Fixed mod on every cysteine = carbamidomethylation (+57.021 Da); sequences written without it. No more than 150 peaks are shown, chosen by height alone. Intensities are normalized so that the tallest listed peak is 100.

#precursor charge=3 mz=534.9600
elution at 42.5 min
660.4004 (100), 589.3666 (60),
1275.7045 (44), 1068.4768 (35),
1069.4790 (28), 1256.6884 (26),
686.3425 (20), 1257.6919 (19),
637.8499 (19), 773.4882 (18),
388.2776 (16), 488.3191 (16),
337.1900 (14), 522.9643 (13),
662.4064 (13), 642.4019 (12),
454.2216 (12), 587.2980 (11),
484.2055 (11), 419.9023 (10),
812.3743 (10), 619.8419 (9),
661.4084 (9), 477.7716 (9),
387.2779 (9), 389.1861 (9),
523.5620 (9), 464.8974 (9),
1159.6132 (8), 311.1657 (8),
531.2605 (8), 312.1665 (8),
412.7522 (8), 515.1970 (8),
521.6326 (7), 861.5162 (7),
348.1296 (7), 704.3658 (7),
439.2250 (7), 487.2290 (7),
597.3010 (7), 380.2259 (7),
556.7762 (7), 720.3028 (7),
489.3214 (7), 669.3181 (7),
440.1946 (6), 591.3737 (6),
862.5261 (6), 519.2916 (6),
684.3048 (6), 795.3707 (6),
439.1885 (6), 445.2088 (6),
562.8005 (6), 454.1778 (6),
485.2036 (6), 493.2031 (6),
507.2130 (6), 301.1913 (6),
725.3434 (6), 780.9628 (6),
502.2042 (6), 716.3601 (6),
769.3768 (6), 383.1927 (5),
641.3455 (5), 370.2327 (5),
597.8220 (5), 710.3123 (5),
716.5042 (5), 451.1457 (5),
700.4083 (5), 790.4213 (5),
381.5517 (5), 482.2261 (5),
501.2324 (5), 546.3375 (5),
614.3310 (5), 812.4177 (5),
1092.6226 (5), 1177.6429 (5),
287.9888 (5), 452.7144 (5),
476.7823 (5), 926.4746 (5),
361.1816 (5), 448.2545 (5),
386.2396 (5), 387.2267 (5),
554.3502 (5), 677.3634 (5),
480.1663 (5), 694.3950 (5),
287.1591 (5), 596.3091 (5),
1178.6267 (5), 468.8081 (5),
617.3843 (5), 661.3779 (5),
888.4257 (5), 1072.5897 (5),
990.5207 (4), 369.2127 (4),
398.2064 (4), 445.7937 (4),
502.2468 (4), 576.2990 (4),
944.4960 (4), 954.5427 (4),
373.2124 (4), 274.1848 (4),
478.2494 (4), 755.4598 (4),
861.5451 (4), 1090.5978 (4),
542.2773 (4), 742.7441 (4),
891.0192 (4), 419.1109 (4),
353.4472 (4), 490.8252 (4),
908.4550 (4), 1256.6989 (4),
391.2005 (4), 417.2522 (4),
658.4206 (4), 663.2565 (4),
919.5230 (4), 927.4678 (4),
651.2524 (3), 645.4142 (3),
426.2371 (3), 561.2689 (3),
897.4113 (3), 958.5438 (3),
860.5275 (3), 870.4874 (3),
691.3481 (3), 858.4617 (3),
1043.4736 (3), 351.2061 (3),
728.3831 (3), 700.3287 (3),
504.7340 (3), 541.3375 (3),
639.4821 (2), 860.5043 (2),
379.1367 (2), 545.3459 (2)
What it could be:
- GASLPSTESLATTLVR	99%
Modifications: none
Elemental formula: C68H119N19O25
Monoisotopic mass: 1601.8625 Da
Precursor mass error: -2.7 ppm
Explained intensity: 28%
From protein: 2,3-bisphosphoglycerate-dependent phosphoglycerate mutase (gpmA, B8GYN6)
Protein positions: 140-155
Neutral mass: 1601.858 Da
Order not shown by the fragments: G1-S3, S6-E8, T13-L14, V15-R16
Interpreted peaks: 274.1848 -> y2, 369.2127 -> int(ASLP), 387.2267 -> int(LATT), 426.2371 -> b5, 488.3191 -> y4, 489.3214 -> y4 M+1, 589.3666 -> y5, 596.3091 -> b7-H2O, 637.8499 -> y12²⁺, 660.4004 -> y6, 661.4084 -> y6 M+1, 694.3950 -> y13²⁺, 725.3434 -> b8-H2O, 773.4882 -> y7, 812.3743 -> b9-H2O, 860.5275 -> y8, 1072.5897 -> y10-H2O, 1177.6429 -> y11, 1256.6884 -> y12-H2O, 1257.6919 -> y12-H2O M+1

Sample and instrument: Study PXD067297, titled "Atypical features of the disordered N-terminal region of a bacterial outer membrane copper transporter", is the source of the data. organism=Caulobacter vibrioides NA1000. Digestion was done with trypsin. The experiment used timsTOF Pro as its mass spectrometer.